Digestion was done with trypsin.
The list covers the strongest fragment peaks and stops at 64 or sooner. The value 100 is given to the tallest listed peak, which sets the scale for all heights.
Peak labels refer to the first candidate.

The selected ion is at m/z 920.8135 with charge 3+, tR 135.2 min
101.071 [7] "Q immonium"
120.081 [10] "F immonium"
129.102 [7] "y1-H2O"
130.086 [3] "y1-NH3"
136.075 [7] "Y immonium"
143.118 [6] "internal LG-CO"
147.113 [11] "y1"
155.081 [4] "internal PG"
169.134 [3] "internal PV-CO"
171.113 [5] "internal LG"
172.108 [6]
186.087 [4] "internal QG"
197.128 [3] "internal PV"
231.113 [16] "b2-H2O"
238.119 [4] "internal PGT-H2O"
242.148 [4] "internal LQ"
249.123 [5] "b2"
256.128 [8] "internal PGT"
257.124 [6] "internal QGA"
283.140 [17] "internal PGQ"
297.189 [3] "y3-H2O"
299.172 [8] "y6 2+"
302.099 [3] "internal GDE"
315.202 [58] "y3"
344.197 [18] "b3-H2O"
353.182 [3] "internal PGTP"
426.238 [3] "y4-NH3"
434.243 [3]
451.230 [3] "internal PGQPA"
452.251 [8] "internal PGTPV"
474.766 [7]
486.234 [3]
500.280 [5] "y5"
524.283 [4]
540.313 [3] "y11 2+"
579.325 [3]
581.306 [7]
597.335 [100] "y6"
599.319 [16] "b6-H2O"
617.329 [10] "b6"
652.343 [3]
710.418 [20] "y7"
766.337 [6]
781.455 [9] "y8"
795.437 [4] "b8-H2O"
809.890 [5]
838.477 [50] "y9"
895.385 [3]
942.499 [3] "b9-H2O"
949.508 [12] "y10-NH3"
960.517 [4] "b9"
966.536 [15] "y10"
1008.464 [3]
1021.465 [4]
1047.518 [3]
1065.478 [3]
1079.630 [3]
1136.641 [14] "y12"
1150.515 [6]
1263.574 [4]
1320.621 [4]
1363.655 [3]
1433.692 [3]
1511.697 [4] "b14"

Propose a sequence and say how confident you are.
{"FTLPGTPVFSYGDELGLQGALPGQPAK": "99%"}